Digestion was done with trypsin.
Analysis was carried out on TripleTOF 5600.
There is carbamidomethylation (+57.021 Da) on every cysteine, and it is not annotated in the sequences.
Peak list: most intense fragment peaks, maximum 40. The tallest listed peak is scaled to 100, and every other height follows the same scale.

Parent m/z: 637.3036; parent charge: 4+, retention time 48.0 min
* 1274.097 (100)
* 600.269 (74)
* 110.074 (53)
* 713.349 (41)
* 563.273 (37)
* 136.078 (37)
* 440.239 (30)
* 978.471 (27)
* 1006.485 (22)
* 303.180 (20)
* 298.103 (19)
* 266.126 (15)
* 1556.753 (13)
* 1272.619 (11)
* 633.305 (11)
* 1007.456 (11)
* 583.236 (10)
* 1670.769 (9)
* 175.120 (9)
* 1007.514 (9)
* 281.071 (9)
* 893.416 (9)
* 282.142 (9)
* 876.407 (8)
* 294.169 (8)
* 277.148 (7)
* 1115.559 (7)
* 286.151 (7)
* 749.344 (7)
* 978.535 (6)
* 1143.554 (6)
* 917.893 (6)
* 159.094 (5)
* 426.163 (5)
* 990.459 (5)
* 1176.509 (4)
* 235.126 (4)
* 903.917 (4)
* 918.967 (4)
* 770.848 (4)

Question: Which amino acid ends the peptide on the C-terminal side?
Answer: Arginine, R.

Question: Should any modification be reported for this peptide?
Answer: Nope.

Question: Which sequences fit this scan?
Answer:
  HRGPDWSGLHQVADNYLCHQR - very strong, 99%

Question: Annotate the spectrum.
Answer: 110.07: immonium H, 136.08: immonium Y, 159.09: immonium W, 175.12: y1, 266.13: int(HQ), 282.14: b5^2, 286.15: y2-NH3, 294.17: b2, 303.18: y2, 440.24: y3, 563.27: b5, 583.24: y4-NH3, 600.27: y4, 713.35: y5, 749.34: b6, 770.85: y12^2, 876.41: y6, 893.42: b8, 990.46: y7, 1006.49: b9, 1115.56: a10, 1143.55: b10, 1176.51: y9, 1556.75: b14, 1670.77: b15